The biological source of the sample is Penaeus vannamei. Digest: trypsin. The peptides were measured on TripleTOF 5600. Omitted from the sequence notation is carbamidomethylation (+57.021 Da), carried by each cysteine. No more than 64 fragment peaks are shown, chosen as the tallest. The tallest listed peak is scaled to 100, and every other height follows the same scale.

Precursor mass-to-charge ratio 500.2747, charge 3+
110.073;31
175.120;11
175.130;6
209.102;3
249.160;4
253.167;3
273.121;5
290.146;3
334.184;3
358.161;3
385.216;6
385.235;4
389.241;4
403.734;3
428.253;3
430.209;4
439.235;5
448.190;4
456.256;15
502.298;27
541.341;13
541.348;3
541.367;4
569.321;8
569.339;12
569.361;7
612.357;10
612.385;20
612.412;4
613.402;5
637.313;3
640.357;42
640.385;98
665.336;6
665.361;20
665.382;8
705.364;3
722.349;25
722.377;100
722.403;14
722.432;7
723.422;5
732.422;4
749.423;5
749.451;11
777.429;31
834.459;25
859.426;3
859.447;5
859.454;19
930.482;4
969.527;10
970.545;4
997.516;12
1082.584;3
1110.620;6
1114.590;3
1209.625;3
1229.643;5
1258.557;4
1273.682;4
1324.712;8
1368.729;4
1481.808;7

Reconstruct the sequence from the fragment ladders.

Precursor neutral mass is 1497.802 Da (m/z 500.2747, charge state 3+).

y series, C-terminal end first, starting from the mass of water plus a proton (19.018):
y1 175.120: +156.102 = R
y2 290.146: +115.026 = D
y4 502.298: +212.152 = a mass that would fit L/I + V
y5 665.361: +163.063 = Y
y6 722.377: +57.016 = G
y7 859.447: +137.070 = H
y8 930.482: +71.035 = A
y10 1114.590: +184.108 = a mass that would fit A + L/I
Subtract the last y ion from the whole peptide (MH+): 384.22 = a gap, not read here

Start at 1.007 (a proton) and follow the b series from the N-terminus:
b(n) 385.216: +384.209 = a gap, not read here
b(n) 456.256: +71.040 = A
b(n) 569.339: +113.083 = L/I
b(n) 640.385: +71.046 = A
b(n) 777.429: +137.044 = H
b(n) 834.459: +57.030 = G
b(n) 997.516: +163.057 = Y
b(n) 1324.712: +327.196 = a gap, not read here
Final b -> MH+ less water: 156.09 = R

Result: [gap 384.209]ALAHGY[gap 212.152]DR, incomplete where a mass is shown. L = Leu or Ile.

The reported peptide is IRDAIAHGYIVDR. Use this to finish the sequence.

- IRD: calculated 384.212, observed 384.209
- IV: calculated 212.152, observed 212.152
Whole peptide: calculated 1497.805 Da, measured 1497.802.

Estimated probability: 0.99
Fragment assignments: 110.07 -> imm. H, 175.12 -> y1, 209.10 -> AH internal, 253.17 -> b2-NH3, 273.12 -> y2-NH3, 290.15 -> y2, 385.22 -> b3, 439.24 -> b4-NH3, 456.26 -> b4, 502.30 -> y4, 541.35 -> a5, 569.34 -> b5, 612.39 -> a6, 640.39 -> b6, 665.36 -> y5, 705.36 -> y6-NH3, 722.38 -> y6, 777.43 -> b7, 834.46 -> b8, 859.45 -> y7, 930.48 -> y8, 969.53 -> a9, 997.52 -> b9, 1110.62 -> b10, 1114.59 -> y10, 1229.64 -> y11, 1324.71 -> b12